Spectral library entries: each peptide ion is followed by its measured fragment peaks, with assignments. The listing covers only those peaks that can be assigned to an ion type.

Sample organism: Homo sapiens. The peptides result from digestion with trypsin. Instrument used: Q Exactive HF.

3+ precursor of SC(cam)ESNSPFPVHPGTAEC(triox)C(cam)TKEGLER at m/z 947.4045
220.076 (10) <a2+>
235.118 (10) <internal-HP>
248.070 (93) <b2+>
334.186 (19) <internal-PVH>
377.111 (40) <b3+>
474.265 (69) <y4+>
560.174 (10) <b5-H2O+>
603.308 (62) <y5+>
665.214 (41) <b6+>
731.411 (14) <y6+>
799.838 (31) <y14++>
832.444 (14) <y7+>
868.373 (16) <y15++>
966.431 (100) <y17++>
992.483 (29) <y8+>
1088.492 (95) <y19++>
1132.000 (43) <y20++>
1143.484 (35) <y9+>
1189.016 (16) <y21++>
1189.527 (38) <y21++ isotope>
1232.541 (17) <y22++>
1233.038 (41) <y22++ isotope>
1242.532 (11) <b11+>
1272.515 (11) <y10+>
1598.665 (82) <y14+>
Estimated confidence: probable